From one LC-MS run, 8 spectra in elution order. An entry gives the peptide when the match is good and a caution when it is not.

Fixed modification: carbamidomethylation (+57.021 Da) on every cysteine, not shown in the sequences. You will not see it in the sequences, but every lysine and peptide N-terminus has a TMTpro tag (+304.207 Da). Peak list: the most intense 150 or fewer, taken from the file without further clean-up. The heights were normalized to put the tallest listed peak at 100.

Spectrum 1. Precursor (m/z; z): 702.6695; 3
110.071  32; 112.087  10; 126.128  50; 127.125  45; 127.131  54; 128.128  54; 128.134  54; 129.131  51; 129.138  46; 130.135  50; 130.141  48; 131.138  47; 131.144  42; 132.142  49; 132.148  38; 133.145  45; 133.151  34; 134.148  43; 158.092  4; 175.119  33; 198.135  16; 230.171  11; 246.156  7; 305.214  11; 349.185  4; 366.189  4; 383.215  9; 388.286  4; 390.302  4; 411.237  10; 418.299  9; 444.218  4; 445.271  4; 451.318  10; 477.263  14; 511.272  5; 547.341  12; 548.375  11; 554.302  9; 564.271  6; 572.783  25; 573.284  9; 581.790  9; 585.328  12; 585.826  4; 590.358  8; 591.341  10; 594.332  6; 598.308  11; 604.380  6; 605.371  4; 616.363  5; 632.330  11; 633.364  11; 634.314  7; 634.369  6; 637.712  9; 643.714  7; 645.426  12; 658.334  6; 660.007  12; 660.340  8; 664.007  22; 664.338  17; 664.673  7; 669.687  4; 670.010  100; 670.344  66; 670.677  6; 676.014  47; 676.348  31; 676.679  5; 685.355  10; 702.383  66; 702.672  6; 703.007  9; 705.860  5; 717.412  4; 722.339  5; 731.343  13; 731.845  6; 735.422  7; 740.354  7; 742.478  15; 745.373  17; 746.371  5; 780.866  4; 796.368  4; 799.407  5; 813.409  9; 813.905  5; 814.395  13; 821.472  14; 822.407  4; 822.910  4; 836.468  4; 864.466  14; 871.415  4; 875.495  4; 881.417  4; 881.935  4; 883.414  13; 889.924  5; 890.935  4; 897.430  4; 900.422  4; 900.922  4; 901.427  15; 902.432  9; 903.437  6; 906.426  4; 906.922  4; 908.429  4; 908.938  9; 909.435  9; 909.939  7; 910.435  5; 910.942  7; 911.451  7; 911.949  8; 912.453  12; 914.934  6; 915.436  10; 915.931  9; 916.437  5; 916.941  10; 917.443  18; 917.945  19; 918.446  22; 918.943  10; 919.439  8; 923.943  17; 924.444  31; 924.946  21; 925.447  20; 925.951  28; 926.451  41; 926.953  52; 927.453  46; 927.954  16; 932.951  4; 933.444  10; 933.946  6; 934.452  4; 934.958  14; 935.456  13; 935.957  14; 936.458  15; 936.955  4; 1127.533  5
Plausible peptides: {"LESTESRSS(ph)FSQHAR": "95%", "LESTESRS(ph)SFSQHAR": "5%"}
The site of the modification is ambiguous.
Cleavages seen: 11 of 14
Order not shown by the fragments: S3-T4, S6-R7, S8-S9
Annotated peaks, taking the likeliest candidate: 670.010 = prec-98^3, 670.344 = prec-98^3+i, 127.131 = tag reporter, 128.134 = tag reporter, 128.128 = tag reporter, 129.131 = tag reporter, 126.128 = tag reporter, 130.135 = tag reporter, 132.142 = tag reporter, 130.141 = tag reporter, 131.138 = tag reporter, 129.138 = tag reporter, 133.145 = tag reporter, 127.125 = tag reporter, 134.148 = tag reporter, 131.144 = tag reporter, 132.148 = tag reporter, 133.151 = tag reporter, 175.119 = y1, 110.071 = Imm-H, 572.783 = y10-98^2, 745.373 = y6, 901.427 = y8-98, 864.466 = b5, 814.395 = y7-98, 731.343 = y13-98^2, 547.341 = b2, 598.308 = y5, 305.214 = whole tag, 632.330 = b9-98^2, 112.087 = Imm-R-17, 573.284 = y10-98^2+i, 554.302 = b7^2, 813.409 = b12-98^2, 902.432 = y8-98+i, 383.215 = y3, 703.007 = prec^3+i, 418.299 = b1, 735.422 = b4, 246.156 = y2, 702.672 = prec^3, 903.437 = y8-98+2i, 731.845 = y13-98^2+i, 670.677 = prec-98^3+2i, 616.363 = b3-18, 813.905 = b12-98^2+i, 705.860 = b10-98^2, 511.272 = y4, 746.371 = y6+i, 836.468 = a5, 717.412 = b4-18, 881.935 = b13-98^2, 390.302 = a1, 158.092 = y1-17, 366.189 = y3-17

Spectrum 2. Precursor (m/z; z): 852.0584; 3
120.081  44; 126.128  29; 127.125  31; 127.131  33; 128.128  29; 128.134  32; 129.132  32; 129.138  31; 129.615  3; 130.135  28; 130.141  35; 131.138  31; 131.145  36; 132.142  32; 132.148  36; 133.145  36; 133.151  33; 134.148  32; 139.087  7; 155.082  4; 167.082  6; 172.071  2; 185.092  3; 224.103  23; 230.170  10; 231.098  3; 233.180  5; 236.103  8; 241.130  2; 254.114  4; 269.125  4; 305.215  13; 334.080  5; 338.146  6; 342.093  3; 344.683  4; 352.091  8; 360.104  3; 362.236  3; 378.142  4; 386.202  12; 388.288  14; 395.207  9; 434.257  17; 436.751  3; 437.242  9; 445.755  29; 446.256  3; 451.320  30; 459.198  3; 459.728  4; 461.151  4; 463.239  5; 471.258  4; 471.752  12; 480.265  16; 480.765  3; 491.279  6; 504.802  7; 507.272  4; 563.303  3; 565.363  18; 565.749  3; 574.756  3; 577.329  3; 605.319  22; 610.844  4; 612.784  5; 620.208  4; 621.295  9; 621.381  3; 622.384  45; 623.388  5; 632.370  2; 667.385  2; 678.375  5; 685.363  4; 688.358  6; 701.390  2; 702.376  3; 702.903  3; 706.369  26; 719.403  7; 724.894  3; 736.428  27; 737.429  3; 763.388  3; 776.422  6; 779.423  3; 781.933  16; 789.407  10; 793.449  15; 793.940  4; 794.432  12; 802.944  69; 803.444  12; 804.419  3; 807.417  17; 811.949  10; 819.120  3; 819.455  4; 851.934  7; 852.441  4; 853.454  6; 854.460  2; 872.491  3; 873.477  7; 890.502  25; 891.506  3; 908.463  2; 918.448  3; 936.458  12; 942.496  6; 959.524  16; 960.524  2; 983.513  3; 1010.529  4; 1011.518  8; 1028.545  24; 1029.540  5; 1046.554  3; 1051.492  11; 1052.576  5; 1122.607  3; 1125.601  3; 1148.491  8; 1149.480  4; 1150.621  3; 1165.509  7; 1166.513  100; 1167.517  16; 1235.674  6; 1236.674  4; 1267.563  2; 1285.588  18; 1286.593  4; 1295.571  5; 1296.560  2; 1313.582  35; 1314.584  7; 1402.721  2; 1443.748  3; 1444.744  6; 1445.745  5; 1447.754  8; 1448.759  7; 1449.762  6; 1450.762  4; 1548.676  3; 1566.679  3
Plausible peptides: {"EGNTTEDDFPSS(ph)PGNGNK": "98%"}
Cleavages seen: 15 of 17
Order not shown by the fragments: P10-S12
Annotated peaks: 1166.513 = b8, 622.384 = y3, 120.081 = Imm-F, 132.148 = tag reporter, 133.145 = tag reporter, 131.145 = tag reporter, 1313.582 = b9, 130.141 = tag reporter, 127.131 = tag reporter, 133.151 = tag reporter, 129.132 = tag reporter, 134.148 = tag reporter, 128.134 = tag reporter, 132.142 = tag reporter, 129.138 = tag reporter, 131.138 = tag reporter, 127.125 = tag reporter, 451.320 = y1, 128.128 = tag reporter, 126.128 = tag reporter, 445.755 = y6^2, 130.135 = tag reporter, 736.428 = y4, 706.369 = b4, 890.502 = y6, 605.319 = b3, 1285.588 = a9, 565.363 = y2, 807.417 = b5, 434.257 = b1, 480.265 = y7-98^2, 1167.517 = b8+i, 959.524 = y7-98, 793.449 = y5, 305.215 = whole tag, 936.458 = b6, 1051.492 = b7, 789.407 = b5-18, 437.242 = y6-17^2, 621.295 = y9^2, 352.091 = int(PSS(ph)), 873.477 = y6-17, 719.403 = y4-17, 1314.584 = b9+i, 776.422 = y5-17, 688.358 = b4-18, 167.082 = int(PS-18), 491.279 = b2, 334.080 = int(PSS(ph)-18), 612.784 = y9-17^2, 678.375 = a4, 1295.571 = b9-18, 623.388 = y3+i, 1149.480 = b8-17, 155.082 = int(PG), 269.125 = int(PGN), 620.208 = int(PSS(ph)PGN), 1286.593 = a9+i, 461.151 = int(TEDD), 185.092 = int(PS), 480.765 = y7-98^2+i, 1046.554 = y8-98, 360.104 = int(EDD), 891.506 = y6+i, 342.093 = int(EDD-18), 918.448 = b6-18, 737.429 = y4+i, 231.098 = int(TE), 446.256 = y6^2+i, 779.423 = a5, 1566.679 = b12-98, 577.329 = a3, 960.524 = y7-98+i, 172.071 = int(GN), 908.463 = a6

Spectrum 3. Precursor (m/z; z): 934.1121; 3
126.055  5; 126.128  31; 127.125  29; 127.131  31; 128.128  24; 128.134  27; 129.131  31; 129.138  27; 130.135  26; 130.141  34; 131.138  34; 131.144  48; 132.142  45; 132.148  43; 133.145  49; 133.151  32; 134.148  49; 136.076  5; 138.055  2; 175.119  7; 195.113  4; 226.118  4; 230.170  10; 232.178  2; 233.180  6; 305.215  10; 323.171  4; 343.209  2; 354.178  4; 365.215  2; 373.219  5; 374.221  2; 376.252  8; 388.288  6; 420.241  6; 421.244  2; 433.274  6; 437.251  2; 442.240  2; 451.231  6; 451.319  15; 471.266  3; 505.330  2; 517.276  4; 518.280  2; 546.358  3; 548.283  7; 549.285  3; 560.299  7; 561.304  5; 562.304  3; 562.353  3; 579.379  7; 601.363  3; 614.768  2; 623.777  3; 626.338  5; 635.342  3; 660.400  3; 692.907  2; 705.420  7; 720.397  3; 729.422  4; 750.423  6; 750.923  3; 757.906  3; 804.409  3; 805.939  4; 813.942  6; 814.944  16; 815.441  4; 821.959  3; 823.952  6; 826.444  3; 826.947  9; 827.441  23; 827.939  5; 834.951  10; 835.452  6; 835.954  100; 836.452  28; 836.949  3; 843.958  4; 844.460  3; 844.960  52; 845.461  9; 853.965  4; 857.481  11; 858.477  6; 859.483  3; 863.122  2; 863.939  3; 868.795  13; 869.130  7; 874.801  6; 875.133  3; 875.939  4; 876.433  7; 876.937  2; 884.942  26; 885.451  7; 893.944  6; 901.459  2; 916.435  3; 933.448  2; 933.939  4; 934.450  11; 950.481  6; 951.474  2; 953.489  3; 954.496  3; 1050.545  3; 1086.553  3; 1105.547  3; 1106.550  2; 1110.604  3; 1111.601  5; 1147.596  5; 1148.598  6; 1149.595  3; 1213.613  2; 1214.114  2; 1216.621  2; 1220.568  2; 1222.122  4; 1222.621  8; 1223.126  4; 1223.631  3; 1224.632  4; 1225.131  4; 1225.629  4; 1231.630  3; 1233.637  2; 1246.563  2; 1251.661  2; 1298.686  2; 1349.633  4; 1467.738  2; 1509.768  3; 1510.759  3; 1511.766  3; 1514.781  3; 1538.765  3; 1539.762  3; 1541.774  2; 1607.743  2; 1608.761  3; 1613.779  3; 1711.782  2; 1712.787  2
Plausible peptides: {"QINYKEDSES(ph)DGS(ph)QK": "65%", "QINYKEDS(ph)ESDGS(ph)QK": "25%"}
The site of the modification is ambiguous.
Annotated peaks, taking the likeliest candidate: 134.148 = tag reporter, 133.145 = tag reporter, 131.144 = tag reporter, 132.142 = tag reporter, 132.148 = tag reporter, 131.138 = tag reporter, 130.141 = tag reporter, 133.151 = tag reporter, 126.128 = tag reporter, 129.131 = tag reporter, 127.131 = tag reporter, 127.125 = tag reporter, 129.138 = tag reporter, 128.134 = tag reporter, 130.135 = tag reporter, 128.128 = tag reporter, 451.319 = y1, 305.215 = whole tag, 579.379 = y2, 705.420 = y4-98, 433.274 = b1, 750.423 = b7^2, 950.481 = b11-98^2, 136.076 = Imm-Y, 562.353 = y2-17, 660.400 = b3, 750.923 = b7^2+i, 546.358 = b2, 901.459 = prec-98^3, 692.907 = b6^2

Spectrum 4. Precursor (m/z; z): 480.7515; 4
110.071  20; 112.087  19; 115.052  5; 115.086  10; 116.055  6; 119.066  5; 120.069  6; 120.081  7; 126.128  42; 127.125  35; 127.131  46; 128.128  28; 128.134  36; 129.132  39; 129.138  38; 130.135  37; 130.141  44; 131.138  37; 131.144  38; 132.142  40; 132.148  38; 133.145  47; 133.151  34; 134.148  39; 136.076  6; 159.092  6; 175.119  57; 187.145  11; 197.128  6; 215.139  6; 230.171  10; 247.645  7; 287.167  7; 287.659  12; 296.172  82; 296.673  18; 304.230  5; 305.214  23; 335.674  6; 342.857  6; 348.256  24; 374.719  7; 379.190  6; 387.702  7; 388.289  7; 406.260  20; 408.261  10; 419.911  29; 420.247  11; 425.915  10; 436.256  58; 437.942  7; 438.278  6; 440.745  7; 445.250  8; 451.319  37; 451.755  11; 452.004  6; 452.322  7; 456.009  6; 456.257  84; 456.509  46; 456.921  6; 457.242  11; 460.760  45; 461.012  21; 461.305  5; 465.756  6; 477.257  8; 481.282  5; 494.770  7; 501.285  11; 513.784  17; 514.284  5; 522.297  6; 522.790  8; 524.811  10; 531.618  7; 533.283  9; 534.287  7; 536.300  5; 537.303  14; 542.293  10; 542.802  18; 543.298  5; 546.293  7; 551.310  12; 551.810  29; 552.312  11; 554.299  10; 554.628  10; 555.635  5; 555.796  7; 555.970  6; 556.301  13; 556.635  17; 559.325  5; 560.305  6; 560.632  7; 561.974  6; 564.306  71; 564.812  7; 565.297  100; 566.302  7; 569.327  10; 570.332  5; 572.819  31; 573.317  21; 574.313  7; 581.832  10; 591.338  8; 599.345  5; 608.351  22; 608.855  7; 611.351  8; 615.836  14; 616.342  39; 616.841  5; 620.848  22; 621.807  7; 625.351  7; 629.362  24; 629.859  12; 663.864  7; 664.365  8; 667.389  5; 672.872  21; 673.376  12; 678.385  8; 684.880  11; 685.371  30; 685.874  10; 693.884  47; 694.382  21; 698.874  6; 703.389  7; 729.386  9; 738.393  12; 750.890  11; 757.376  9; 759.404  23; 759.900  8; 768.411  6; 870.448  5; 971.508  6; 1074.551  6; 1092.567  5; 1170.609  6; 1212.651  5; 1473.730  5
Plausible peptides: {"MEITIRNS(ph)PYRR": "99%"}
Cleavages seen: 8 of 11
Order not shown by the fragments: T4-R6, Y10-R11
Annotated peaks: 565.297 = b2, 456.257 = prec-98^4, 296.172 = y4^2, 436.256 = b1, 175.119 = y1, 693.884 = y11-98^2, 133.145 = tag reporter, 127.131 = tag reporter, 456.509 = prec-98^4+i, 130.141 = tag reporter, 126.128 = tag reporter, 132.142 = tag reporter, 616.342 = b8-98^2, 134.148 = tag reporter, 129.132 = tag reporter, 129.138 = tag reporter, 131.144 = tag reporter, 132.148 = tag reporter, 131.138 = tag reporter, 130.135 = tag reporter, 128.134 = tag reporter, 127.125 = tag reporter, 133.151 = tag reporter, 128.128 = tag reporter, 629.362 = y10-98^2, 305.214 = whole tag, 694.382 = y11-98^2+i, 112.087 = Imm-R-17, 296.673 = y4^2+i, 537.303 = a2, 629.859 = y10-98^2+i, 287.659 = y4-17^2, 408.261 = a1, 524.811 = b6^2, 581.832 = b7^2, 477.257 = y3-17, 678.385 = b3, 591.338 = y4, 621.807 = y9^2, 566.302 = b2+i, 387.702 = y6-98^2, 247.645 = y3^2, 522.297 = y8-98^2, 465.756 = y7-98^2, 136.076 = Imm-Y, 616.841 = b8-98^2+i

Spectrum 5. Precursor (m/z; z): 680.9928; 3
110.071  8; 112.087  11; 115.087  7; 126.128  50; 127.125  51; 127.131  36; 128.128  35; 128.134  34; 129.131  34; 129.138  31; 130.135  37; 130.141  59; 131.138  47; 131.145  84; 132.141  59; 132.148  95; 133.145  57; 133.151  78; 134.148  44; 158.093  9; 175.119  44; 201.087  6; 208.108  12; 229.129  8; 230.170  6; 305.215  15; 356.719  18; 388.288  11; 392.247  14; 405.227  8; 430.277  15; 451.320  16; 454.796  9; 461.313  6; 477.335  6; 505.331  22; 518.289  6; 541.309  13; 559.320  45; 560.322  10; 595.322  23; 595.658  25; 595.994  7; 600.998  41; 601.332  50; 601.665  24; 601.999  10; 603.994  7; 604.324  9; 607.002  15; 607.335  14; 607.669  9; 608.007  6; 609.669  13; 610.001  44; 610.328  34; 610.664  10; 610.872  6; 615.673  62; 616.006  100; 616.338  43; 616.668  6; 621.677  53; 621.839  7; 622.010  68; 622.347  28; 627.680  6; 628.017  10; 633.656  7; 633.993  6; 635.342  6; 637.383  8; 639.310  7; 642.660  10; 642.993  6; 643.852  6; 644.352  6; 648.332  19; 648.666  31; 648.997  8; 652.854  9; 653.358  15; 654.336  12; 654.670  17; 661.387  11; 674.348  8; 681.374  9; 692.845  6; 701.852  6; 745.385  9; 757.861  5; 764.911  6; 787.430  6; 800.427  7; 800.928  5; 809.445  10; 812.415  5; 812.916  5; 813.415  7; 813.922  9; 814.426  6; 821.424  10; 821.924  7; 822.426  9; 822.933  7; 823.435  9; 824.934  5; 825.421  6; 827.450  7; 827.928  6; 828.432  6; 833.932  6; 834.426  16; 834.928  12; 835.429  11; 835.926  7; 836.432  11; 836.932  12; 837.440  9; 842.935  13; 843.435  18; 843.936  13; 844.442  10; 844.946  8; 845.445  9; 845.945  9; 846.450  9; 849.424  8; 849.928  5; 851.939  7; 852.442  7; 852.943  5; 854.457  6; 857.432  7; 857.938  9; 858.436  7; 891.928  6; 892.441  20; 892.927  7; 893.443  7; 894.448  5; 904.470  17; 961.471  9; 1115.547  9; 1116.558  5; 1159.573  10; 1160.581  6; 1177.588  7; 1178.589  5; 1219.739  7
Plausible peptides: {"RS(ph)RPTS(ph)FADELAAR": "90%", "RS(ph)RPT(ph)SFADELAAR": "10%"}
The site of the modification is ambiguous.
Cleavages seen: 6 of 13
Order not shown by the fragments: S2-F7, L11-A13
Annotated peaks, taking the likeliest candidate: 132.148 = tag reporter, 131.145 = tag reporter, 133.151 = tag reporter, 132.141 = tag reporter, 130.141 = tag reporter, 133.145 = tag reporter, 127.125 = tag reporter, 126.128 = tag reporter, 131.138 = tag reporter, 559.320 = y5, 175.119 = y1, 134.148 = tag reporter, 130.135 = tag reporter, 127.131 = tag reporter, 128.128 = tag reporter, 128.134 = tag reporter, 129.131 = tag reporter, 129.138 = tag reporter, 648.666 = prec-98^3+i, 648.332 = prec-98^3, 305.215 = whole tag, 430.277 = y4, 392.247 = b4-98^2, 541.309 = y5-18, 112.087 = Imm-R-17, 1159.573 = y11-98, 560.322 = y5+i, 745.385 = y7, 158.093 = y1-17, 961.471 = y9-98, 674.348 = y6, 648.997 = prec-98^3+2i, 229.129 = y2-17, 849.424 = b12-98^2, 692.845 = b9-98^2, 461.313 = b1, 1160.581 = y11-98+i, 849.928 = b12-98^2+i

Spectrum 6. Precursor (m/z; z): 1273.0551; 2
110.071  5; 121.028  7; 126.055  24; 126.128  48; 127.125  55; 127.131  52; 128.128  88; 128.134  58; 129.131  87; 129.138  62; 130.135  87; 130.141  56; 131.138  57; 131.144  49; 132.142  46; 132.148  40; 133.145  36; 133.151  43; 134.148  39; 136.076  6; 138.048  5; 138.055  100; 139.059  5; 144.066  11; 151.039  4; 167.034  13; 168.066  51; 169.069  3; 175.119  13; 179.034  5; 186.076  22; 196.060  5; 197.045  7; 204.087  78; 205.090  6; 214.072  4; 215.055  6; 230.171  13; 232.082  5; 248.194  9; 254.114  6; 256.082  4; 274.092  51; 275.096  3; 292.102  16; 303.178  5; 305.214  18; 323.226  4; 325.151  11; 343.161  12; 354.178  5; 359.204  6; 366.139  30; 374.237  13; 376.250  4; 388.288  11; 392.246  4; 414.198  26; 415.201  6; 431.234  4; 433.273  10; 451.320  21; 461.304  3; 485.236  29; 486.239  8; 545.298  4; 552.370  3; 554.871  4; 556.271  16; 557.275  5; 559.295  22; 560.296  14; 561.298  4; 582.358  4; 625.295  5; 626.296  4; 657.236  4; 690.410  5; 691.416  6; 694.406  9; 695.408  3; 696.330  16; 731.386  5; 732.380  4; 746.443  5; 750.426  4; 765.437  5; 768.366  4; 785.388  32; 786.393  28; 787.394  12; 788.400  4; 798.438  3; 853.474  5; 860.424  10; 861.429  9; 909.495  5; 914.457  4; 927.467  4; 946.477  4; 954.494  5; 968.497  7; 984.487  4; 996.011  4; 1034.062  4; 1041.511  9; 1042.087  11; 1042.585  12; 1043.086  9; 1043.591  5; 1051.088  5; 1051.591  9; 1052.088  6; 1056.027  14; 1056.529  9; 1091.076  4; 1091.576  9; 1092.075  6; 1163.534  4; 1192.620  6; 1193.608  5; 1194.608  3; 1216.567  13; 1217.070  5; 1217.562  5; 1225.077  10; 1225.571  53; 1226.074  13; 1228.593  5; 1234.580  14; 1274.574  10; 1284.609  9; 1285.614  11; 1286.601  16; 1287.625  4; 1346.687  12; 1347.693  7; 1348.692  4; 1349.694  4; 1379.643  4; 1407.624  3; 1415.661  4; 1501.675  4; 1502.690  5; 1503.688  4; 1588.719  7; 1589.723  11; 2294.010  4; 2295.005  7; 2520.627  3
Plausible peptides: {"S(ph)GNWESSEGWGAQPEGAGAQR": "90%"}
Cleavages seen: 8 of 20
Order not shown by the fragments: S1-E8, G9-W10, A12-Q13, P14-E15, G16-A17, G18-A19
Annotated peaks: 128.128 = tag reporter, 129.131 = tag reporter, 130.135 = tag reporter, 129.138 = tag reporter, 128.134 = tag reporter, 131.138 = tag reporter, 130.141 = tag reporter, 127.125 = tag reporter, 127.131 = tag reporter, 131.144 = tag reporter, 126.128 = tag reporter, 132.142 = tag reporter, 133.151 = tag reporter, 132.148 = tag reporter, 134.148 = tag reporter, 133.145 = tag reporter, 785.388 = y8, 786.393 = y8+i, 559.295 = y6, 305.214 = whole tag, 560.296 = y6+i, 175.119 = y1, 787.394 = y8+2i, 1285.614 = y13+i, 860.424 = b5-98, 1041.511 = y11, 861.429 = b5-98+i, 1284.609 = y13, 731.386 = b4-98, 303.178 = y2, 431.234 = y4, 545.298 = b3-98, 1163.534 = b8-98, 984.487 = y10, 788.400 = y8+3i, 768.366 = y8-17, 561.298 = y6+2i

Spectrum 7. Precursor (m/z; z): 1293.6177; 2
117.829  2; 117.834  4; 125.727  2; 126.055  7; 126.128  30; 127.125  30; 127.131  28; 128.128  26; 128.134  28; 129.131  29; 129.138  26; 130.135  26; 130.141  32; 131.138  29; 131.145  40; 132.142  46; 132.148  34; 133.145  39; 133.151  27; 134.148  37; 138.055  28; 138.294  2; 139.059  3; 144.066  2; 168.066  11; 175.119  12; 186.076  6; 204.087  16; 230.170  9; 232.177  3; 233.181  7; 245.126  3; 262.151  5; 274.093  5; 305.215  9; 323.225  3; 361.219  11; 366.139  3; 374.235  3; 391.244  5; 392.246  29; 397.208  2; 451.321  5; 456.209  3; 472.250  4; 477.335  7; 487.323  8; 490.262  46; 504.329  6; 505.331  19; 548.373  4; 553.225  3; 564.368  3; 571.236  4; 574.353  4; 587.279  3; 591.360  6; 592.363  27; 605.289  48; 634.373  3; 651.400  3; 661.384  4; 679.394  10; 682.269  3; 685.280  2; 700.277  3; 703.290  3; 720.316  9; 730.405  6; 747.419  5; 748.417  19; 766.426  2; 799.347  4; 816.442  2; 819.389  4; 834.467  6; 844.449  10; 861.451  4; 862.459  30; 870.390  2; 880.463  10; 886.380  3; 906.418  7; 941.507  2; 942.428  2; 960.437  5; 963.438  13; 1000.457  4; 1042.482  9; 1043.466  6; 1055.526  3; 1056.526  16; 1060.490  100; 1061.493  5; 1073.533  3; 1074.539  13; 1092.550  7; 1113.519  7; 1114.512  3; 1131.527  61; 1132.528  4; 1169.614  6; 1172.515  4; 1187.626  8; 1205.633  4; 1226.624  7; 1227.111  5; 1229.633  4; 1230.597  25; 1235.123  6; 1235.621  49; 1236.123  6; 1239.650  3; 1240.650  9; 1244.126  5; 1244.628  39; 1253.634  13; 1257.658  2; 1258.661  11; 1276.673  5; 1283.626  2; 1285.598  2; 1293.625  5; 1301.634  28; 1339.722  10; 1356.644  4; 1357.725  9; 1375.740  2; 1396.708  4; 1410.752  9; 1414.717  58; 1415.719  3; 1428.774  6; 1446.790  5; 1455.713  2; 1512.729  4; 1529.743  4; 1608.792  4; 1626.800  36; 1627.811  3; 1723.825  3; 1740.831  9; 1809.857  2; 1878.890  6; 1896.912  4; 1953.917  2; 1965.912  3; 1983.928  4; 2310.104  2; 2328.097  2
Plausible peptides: {"SISSS(ph)NPDLAVAPGSVDDEVSR": "95%"}
Cleavages seen: 21 of 21
Order not shown by the fragments: none
Annotated peaks: 1060.490 = y10, 1131.527 = y11, 1414.717 = y14, 605.289 = y5, 490.262 = y4, 132.142 = tag reporter, 131.145 = tag reporter, 1244.628 = prec-98^2, 133.145 = tag reporter, 134.148 = tag reporter, 1626.800 = y16, 132.148 = tag reporter, 130.141 = tag reporter, 126.128 = tag reporter, 862.459 = b6-98, 127.125 = tag reporter, 392.246 = b1, 129.131 = tag reporter, 131.138 = tag reporter, 127.131 = tag reporter, 128.134 = tag reporter, 1301.634 = y13, 592.363 = b3, 133.151 = tag reporter, 130.135 = tag reporter, 128.128 = tag reporter, 129.138 = tag reporter, 1230.597 = y12, 748.417 = b5-98, 505.331 = b2, 1074.539 = b8-98, 963.438 = y9, 175.119 = y1, 1258.661 = b10-98, 361.219 = y3, 679.394 = b4, 305.215 = whole tag, 720.316 = y6, 1740.831 = y17, 1357.725 = b11-98, 1042.482 = y10-18, 1187.626 = b9-98, 487.323 = b2-18, 1113.519 = y11-18, 477.335 = a2, 906.418 = y8, 1043.466 = y10-17, 1428.774 = b12-98, 1061.493 = y10+i, 960.437 = b6, 262.151 = y2, 571.236 = int(PGSVDD), 819.389 = y7, 1396.708 = y14-18, 1172.515 = b8, 1356.644 = b10, 1529.743 = y15, 661.384 = b4-18, 472.250 = y4-18, 574.353 = b3-18, 1983.928 = y20-98, 1132.528 = y11+i, 1512.729 = y15-17, 1608.792 = y16-18, 651.400 = a4, 1415.719 = y14+i, 456.209 = int(PGSVD), 1627.811 = y16+i, 587.279 = y5-18, 564.368 = a3, 245.126 = y2-17, 703.290 = y6-17, 1723.825 = y17-17, 397.208 = int(PDLA), 1455.713 = b11, 1283.626 = y13-18, 942.428 = b6-18, 1285.598 = b9, 1809.857 = y18-98

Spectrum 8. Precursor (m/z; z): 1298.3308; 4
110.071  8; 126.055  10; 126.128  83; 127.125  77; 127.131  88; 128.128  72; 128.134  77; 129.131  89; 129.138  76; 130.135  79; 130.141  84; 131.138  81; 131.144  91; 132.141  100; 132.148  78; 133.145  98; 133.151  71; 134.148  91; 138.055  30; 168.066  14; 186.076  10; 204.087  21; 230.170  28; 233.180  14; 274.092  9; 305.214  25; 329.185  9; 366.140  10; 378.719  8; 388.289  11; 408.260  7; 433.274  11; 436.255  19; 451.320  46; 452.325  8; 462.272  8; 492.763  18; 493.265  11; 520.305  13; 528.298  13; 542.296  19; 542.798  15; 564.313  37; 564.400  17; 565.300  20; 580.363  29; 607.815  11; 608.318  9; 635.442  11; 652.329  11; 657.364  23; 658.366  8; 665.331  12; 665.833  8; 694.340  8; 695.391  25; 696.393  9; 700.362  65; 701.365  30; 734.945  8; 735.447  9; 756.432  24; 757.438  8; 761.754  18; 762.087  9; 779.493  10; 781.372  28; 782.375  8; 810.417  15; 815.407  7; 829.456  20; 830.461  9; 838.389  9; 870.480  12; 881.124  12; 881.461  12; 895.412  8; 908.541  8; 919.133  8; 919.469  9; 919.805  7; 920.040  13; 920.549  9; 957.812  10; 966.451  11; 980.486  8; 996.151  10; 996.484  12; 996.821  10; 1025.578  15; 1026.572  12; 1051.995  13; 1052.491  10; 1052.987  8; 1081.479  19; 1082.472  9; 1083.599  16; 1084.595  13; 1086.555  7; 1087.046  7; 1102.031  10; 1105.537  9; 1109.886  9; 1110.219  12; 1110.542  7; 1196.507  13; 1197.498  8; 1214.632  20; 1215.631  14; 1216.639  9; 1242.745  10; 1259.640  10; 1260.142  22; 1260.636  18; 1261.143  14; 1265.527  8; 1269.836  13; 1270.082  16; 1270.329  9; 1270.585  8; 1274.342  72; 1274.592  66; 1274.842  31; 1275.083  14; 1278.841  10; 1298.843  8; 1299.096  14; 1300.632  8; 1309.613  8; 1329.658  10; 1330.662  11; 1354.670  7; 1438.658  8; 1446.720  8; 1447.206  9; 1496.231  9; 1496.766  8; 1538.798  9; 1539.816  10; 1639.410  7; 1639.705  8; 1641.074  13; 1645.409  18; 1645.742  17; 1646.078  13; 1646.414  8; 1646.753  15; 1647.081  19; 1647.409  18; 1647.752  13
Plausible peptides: {"MESEGGADDS(ph)AEEGDLLDDDDNEDRGDDQLELIKDDEK": "99%"}
Cleavages seen: 16 of 37
Order not shown by the fragments: S10-D20, D21-D28, Q29-E31, L32-K34
Annotated peaks: 132.141 = tag reporter, 133.145 = tag reporter, 134.148 = tag reporter, 131.144 = tag reporter, 129.131 = tag reporter, 127.131 = tag reporter, 130.141 = tag reporter, 126.128 = tag reporter, 131.138 = tag reporter, 130.135 = tag reporter, 132.148 = tag reporter, 128.134 = tag reporter, 127.125 = tag reporter, 129.138 = tag reporter, 128.128 = tag reporter, 133.151 = tag reporter, 451.320 = y1, 580.363 = y2, 781.372 = b4, 305.214 = whole tag, 695.391 = y3, 565.300 = b2, 1081.479 = b8, 436.255 = b1, 810.417 = y4, 920.040 = y10^2, 1196.507 = b9, 966.451 = b7, 652.329 = b3, 920.549 = y10^2+i, 735.447 = y7^2+i, 919.469 = y18^3+i, 696.393 = y3+i, 838.389 = b5, 452.325 = y1+i, 1265.527 = b10-98, 734.945 = y7^2, 895.412 = b6, 782.375 = b4+i, 919.133 = y18^3, 919.805 = y18^3+2i, 408.260 = a1

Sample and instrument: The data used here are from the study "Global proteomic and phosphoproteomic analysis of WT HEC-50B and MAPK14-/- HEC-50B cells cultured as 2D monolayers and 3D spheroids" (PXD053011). The specimen is from Homo sapiens. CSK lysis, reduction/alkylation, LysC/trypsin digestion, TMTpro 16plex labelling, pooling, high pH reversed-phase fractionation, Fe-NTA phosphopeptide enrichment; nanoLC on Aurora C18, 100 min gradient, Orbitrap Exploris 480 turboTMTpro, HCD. Sample details: strain: HEC-50B; material: cells; time: 12 days culture; extract: phosphopeptides (Fe-NTA enrichment); mixed conditions: wild type and MAPK14 knockout, 2D monolayer and 3D spheroid; fraction: 4. Protease for the digest: trypsin. Acquisition details: instrument Orbitrap Exploris 480, fragmentation HCD.